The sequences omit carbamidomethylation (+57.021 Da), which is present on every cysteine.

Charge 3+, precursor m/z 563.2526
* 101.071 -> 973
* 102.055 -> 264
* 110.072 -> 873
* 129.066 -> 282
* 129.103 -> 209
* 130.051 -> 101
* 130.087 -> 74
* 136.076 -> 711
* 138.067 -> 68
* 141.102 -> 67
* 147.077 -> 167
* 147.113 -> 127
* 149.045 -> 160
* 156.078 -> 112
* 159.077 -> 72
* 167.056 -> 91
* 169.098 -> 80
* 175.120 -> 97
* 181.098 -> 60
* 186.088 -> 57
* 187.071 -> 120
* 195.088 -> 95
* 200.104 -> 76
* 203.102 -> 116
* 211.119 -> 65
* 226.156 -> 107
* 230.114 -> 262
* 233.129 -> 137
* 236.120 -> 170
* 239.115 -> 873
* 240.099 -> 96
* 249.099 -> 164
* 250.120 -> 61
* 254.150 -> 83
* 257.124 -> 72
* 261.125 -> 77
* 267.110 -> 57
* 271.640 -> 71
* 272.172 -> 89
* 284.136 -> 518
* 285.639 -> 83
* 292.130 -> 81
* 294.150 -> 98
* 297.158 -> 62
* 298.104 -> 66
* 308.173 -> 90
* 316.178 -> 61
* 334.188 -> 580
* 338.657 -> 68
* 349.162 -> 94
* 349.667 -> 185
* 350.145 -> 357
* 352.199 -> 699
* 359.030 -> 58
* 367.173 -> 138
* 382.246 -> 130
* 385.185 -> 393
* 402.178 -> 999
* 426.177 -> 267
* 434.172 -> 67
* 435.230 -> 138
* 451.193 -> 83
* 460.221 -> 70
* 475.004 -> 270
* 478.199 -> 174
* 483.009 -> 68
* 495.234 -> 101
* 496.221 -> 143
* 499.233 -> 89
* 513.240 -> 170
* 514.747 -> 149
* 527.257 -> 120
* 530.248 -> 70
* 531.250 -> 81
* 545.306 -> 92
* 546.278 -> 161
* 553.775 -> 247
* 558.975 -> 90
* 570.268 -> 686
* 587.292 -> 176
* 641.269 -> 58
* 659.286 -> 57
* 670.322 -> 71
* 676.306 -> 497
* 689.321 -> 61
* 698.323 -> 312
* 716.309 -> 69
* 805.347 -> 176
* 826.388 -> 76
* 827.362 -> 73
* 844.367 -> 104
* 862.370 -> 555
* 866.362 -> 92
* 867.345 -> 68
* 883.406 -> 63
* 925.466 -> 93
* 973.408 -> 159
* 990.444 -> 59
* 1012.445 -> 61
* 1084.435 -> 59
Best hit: THYPAQQGEYQTHQ - high, 99%
Precursor mass error: -1.6 ppm; Bond coverage: 12 of 13; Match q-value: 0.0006; Protein's organism: Homo sapiens; Peptide ends: one end was not made by the enzyme
Peak annotations: 101.071 (Q immonium), 102.055 (E immonium), 110.072 (H immonium), 129.066 (y1-H2O), 130.051 (y1-NH3), 136.076 (Y immonium), 141.102 (int. PA-CO), 147.077 (y1), 159.077 (int. GE-CO), 169.098 (int. PA), 186.088 (int. QG), 187.071 (int. GE), 200.104 (int. AQ), 211.119 (a2), 230.114 (int. QT), 233.129 (int. YP-CO), 239.115 (b2), 250.120 (b4^2), 257.124 (y4^2), 261.125 (int. YP), 267.110 (y2-NH3), 284.136 (y2), 285.639 (b5^2), 292.130 (int. YQ), 297.158 (int. PAQ), 338.657 (y5^2), 349.667 (b6^2), 367.173 (y3-H2O), 385.185 (y3), 402.178 (b3), 460.221 (int. YPAQ), 495.234 (y4-H2O), 496.221 (y4-NH3), 499.233 (b4), 513.240 (y4), 570.268 (b5), 659.286 (y5-NH3), 676.306 (y5), 698.323 (b6), 805.347 (y6), 826.388 (b7), 844.367 (y7-H2O), 862.370 (y7), 883.406 (b8), 973.408 (y8-NH3), 1012.445 (b9)

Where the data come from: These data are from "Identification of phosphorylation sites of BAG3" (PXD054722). Sample source (organism): Homo sapiens. Experimental condition: strain: HEK293; material: cells; genotype: BAG3-FLAG + CaMKIIβ(D-S)-Myc overexpression; extract: anti-FLAG immunoprecipitate, BAG3 gel band, trypsin digest. Enzyme: trypsin. Measured on Q Exactive (HCD).